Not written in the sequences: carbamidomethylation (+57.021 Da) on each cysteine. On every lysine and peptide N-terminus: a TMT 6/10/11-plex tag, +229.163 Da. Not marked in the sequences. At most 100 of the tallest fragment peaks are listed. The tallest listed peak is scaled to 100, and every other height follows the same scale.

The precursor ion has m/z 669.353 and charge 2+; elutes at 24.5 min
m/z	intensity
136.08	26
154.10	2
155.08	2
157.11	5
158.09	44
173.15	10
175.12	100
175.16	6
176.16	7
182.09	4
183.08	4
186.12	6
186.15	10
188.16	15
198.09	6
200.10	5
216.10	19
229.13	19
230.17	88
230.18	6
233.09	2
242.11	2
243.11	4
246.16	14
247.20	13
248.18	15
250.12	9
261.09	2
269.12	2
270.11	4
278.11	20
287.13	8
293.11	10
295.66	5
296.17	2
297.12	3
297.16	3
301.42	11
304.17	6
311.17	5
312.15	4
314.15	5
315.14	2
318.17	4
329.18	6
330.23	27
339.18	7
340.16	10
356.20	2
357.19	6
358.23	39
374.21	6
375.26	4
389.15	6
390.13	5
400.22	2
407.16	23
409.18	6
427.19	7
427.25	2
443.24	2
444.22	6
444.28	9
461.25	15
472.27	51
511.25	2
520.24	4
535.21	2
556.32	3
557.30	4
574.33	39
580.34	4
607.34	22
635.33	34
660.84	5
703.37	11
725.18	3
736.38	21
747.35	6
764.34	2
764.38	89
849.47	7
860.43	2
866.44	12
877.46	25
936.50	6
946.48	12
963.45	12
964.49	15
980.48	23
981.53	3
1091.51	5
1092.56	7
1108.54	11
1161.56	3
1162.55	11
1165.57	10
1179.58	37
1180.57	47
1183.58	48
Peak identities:
- y1, 175.12
- y2, 246.16
- y3, 374.21
- y4, 461.25
- y5, 574.33
- y6, 703.37
- y7, 866.44
- y8, 980.48
- b1, 358.23
- b2, 472.27
- b3, 635.33
- b4, 764.38
- b5, 877.46
- b6, 964.49
- b7, 1092.56
- y1-H2O, 157.11
- y1-NH3, 158.09
- y2-NH3, 229.13
- y3-H2O, 356.20
- y3-NH3, 357.19
- y4-H2O, 443.24
- y4-NH3, 444.22
- y5-H2O, 556.32
- y5-NH3, 557.30
- y8-NH3, 963.45
- b4-NH3, 747.35
- b5-NH3, 860.43
- b6-H2O, 946.48
- a1, 330.23
- a2, 444.28
- a3, 607.34
- a4, 736.38
- a5, 849.47
- a6, 936.50
- p-NH3²⁺, 660.84
- int SQ-H2O, 198.09
- int QA, 200.10
- int SQ, 216.10
- int NY-CO, 250.12
- int SQA-H2O, 269.12
- int NY, 278.11
- int SQA, 287.13
- int YE, 293.11
- int LSQ-H2O, 311.17
- int LSQ, 329.18
- int NYE-H2O, 389.15
- int LSQA, 400.22
- int NYE, 407.16
- int NYEL, 520.24
- imm(Y), 136.08
- cleaved tag, 230.17
Proposed peptides:
1. QNYELSQAR [0.99]
Mods: only the fixed ones; Formula: C54[13C]4H93N16[15N]O19; Calculated mass: 1336.6938 Da; Bonds covered: 8 of 8; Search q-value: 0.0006; Neutral mass: 1336.691 Da; Order not shown by the fragments: none

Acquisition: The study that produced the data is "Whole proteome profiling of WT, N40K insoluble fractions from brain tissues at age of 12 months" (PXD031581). Organism of origin: Mus musculus. Sample details: run type: fraction series; material: hippocampus; time: 12 months of age; extract: RIPA-insoluble fraction (8 M urea, 2% SDS); tmt mix: wild type and N40K transgenic; fraction: 28. Cleavage enzyme: trypsin. Tandem mass spectra were obtained on Q Exactive HF by means of HCD fragmentation.